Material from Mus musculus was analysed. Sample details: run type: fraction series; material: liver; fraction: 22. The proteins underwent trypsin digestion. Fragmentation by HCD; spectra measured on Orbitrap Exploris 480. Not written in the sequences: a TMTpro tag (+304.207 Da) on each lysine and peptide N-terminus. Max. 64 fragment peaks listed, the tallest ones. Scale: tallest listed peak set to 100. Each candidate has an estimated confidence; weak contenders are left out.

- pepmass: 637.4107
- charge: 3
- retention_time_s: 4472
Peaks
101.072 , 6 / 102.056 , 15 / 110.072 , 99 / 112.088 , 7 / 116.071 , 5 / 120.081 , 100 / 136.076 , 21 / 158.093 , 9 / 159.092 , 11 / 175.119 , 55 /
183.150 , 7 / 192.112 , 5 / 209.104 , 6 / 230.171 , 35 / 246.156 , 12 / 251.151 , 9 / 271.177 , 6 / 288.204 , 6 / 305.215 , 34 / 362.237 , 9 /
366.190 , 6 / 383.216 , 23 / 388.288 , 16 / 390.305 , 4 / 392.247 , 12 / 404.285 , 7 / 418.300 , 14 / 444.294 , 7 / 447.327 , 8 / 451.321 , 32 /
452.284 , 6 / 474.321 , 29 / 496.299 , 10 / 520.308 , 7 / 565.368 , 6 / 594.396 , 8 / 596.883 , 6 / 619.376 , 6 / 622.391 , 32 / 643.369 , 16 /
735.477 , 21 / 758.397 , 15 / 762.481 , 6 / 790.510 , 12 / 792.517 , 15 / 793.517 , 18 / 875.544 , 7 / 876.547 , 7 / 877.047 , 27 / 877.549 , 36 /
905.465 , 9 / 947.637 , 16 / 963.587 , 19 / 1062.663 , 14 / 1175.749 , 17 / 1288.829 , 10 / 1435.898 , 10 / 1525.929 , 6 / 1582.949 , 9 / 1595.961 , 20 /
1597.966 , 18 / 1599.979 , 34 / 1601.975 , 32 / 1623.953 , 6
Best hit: GLFIIDAKGVLR - 99%
PTMs: only the fixed ones; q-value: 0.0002
Peak labels: Imm-R-NH3 (112.088), Imm-F (120.081), y1-NH3 (158.093), y1 (175.119), y2-NH3 (271.177), y2 (288.204), intact tag (305.215), b1 (362.237), y4 (444.294), a2 (447.327), y6++ (474.321), a3 (594.396), internal DAK (619.376), b3 (622.391), b4 (735.477), b9++ (762.481), y6 (947.637), b6 (963.587), y7 (1062.663), y8 (1175.749), y9 (1288.829), y10 (1435.898)